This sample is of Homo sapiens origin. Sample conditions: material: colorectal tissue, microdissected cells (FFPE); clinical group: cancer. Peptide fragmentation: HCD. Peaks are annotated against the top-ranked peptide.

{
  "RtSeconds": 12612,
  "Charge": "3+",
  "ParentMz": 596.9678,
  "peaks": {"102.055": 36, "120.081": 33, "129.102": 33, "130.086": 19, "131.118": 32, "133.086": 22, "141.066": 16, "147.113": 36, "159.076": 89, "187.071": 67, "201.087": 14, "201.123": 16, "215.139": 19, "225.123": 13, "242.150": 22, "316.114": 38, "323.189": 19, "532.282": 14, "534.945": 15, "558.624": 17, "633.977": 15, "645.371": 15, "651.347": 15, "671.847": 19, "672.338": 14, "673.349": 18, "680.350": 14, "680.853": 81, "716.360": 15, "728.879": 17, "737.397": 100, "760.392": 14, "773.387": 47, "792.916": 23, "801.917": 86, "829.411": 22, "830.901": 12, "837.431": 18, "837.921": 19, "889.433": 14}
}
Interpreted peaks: 102.055 Imm-E, 129.102 y1-H2O, 130.086 y1-NH3, 147.113 y1, 159.076 a2, 187.071 b2, 201.087 int. AE, 316.114 b3, 323.189 y5 2+, 532.282 y4, 534.945 y13 3+, 558.624 y14 3+, 645.371 y5, 671.847 y11-H2O 2+, 672.338 y11-NH3 2+, 680.853 y11 2+, 728.879 y12-NH3 2+, 737.397 y12 2+, 760.392 y6, 792.916 y13-H2O 2+, 801.917 y13 2+, 837.431 y14 2+, 889.433 y7
Sequence: DAEIARLMEDLDRNK (secure)
Formula: C73H125N23O27S; Mass error: -1.1 ppm; Matched intensity: 70%; Bond coverage: 9 of 14; Protein's organism: Homo sapiens; Neutral mass: 1787.882 Da; Residues the ladder does not order: A5-M8, D12-N14